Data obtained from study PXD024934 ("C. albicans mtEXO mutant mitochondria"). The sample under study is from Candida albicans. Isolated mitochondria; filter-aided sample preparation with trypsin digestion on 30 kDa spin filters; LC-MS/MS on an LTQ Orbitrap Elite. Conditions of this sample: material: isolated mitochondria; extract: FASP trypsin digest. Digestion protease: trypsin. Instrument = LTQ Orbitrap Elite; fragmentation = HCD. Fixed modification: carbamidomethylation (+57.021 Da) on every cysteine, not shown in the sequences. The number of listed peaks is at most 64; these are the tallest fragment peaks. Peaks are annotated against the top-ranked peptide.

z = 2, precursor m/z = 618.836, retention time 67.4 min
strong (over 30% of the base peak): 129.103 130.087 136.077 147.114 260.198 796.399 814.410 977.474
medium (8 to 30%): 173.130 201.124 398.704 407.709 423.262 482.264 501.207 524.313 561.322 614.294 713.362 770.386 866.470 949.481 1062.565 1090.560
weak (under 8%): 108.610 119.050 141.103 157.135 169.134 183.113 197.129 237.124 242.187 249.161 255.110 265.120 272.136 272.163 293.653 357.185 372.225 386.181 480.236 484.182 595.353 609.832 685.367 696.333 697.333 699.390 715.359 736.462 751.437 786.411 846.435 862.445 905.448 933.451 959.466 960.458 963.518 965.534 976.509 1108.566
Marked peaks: 147.114 [y1 +K]; 260.198 [y2 +L]; 423.262 [y3 +Y]; 524.313 [y4 +T]; 736.462 [y6 +LV]; 965.534 [y8 +ND]; 561.322 [y9++ +R]; 272.136 [b2 +DR]; 386.181 [b3 +N]; 501.207 [b4 +D]; 614.294 [b5 +L]; 713.362 [b6 +V]; 357.185 [b6++]; 814.410 [b7 +T]; 407.709 [b7++]; 977.474 [b8 +Y]; 1090.560 [b9 +L]; 129.103 [y1-H2O]; 130.087 [y1-NH3]; 242.187 [y2-H2O]; 255.110 [b2-NH3]; 484.182 [b4-NH3]; 696.333 [b6-NH3]; 796.399 [b7-H2O]; 398.704 [b7-H2O++]; 959.466 [b8-H2O]; 480.236 [b8-H2O++]; 685.367 [a6]; 786.411 [a7]; 949.481 [a8]; 1062.565 [a9]; 609.832 [prec-H2O++]; 173.130 [int(VT-CO)]; 183.113 [int(VT-H2O)]; 201.124 [int(VT)]; 237.124 [int(TY-CO)]; 265.120 [int(TY)]; 136.077 [immonium Y]
Top candidate: DRNDLVTYLK, 0.99
Elemental formula: C54H89N15O18 | Bonds covered: 9 of 9 | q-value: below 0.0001 | Protein: Cytochrome c (CYC1, P53698) | Organism: Candida albicans | Measured neutral mass: 1235.657 Da | Residues the ladder does not order: none